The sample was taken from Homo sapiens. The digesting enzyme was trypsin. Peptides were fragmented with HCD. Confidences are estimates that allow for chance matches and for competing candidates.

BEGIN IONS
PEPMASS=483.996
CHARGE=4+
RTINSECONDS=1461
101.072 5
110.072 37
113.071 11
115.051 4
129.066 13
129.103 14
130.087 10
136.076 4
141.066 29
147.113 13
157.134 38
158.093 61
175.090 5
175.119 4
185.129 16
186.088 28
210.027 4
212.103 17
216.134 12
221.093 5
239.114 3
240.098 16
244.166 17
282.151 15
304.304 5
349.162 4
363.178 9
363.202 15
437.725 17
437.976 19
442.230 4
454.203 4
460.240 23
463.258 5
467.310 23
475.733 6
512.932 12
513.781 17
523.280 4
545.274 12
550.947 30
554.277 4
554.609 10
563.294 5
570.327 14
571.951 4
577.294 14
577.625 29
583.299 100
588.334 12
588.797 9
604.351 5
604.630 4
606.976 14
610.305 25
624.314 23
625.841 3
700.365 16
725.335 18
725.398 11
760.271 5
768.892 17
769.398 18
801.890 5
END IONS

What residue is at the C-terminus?
The residue is lysine (K).

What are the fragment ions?
y1 (147.113); y4 (460.240); y5 (588.334); y6 (725.398); y6++ (363.202); y8++ (463.258); y9++ (513.781); y10++ (570.327); y12++ (700.365); y13++ (768.892); y13+++ (512.932); y14+++ (550.947); y15+++ (583.299); y15++++ (437.725); y16+++ (606.976); b2 (186.088); b8++ (454.203); y1-H2O (129.103); y1-NH3 (130.087); y4-H2O (442.230); y11-H2O++ (625.841); a2 (158.093); internal PN (212.103); internal PNH (349.162); immonium H (110.072); y15++++ isotope (437.976); y13++ isotope (769.398)

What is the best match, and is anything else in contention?
NAPNHMELTSIHKPTDK (99%)